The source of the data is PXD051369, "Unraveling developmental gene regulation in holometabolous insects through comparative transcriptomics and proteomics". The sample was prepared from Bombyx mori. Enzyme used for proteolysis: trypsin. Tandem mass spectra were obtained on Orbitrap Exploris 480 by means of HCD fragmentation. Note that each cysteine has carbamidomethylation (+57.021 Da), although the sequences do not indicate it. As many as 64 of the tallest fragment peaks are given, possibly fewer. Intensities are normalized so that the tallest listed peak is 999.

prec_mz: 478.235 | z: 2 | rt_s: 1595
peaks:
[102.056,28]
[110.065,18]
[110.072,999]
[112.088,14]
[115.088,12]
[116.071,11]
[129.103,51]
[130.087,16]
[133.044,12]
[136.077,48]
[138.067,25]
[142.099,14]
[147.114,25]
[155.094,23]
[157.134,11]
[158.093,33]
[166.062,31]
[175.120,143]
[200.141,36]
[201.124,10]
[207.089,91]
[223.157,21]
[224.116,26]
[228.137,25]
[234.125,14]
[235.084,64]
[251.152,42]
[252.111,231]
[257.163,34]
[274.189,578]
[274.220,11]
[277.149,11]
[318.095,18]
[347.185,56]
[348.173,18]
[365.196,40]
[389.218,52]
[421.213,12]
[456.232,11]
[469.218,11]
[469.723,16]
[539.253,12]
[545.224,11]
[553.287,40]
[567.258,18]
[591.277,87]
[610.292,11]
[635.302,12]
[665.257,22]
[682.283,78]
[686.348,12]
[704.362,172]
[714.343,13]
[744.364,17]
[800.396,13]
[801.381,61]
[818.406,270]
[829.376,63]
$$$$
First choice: HNISDDVR
ID confidence: very strong
Modifications: none | Elemental formula: C38H62N14O15 | Calculated monoisotopic mass: 954.4519 Da | Explained intensity: 81% | Cleavages seen: 6 of 7 | From protein: Glutaredoxin domain-containing protein (A0A8R2GBD8) | Neutral mass: 954.455 Da | Stretches of unproven order: S4-D5
Peak annotations:
175.12,y1
274.19,y2
389.22,y3
591.28,y5
704.36,y6
818.41,y7
252.11,b2
365.20,b3
567.26,b5
682.28,b6
158.09,y1-NH3
257.16,y2-NH3
686.35,y6-H2O
800.40,y7-H2O
801.38,y7-NH3
235.08,b2-NH3
347.19,b3-H2O
665.26,b6-NH3
224.12,a2
469.72,parent-NH3++
200.14,int(NI-CO)
201.12,int(IS)
228.14,int(NI)
318.10,int(SDD)
110.07,Imm-H
112.09,Imm-R-NH3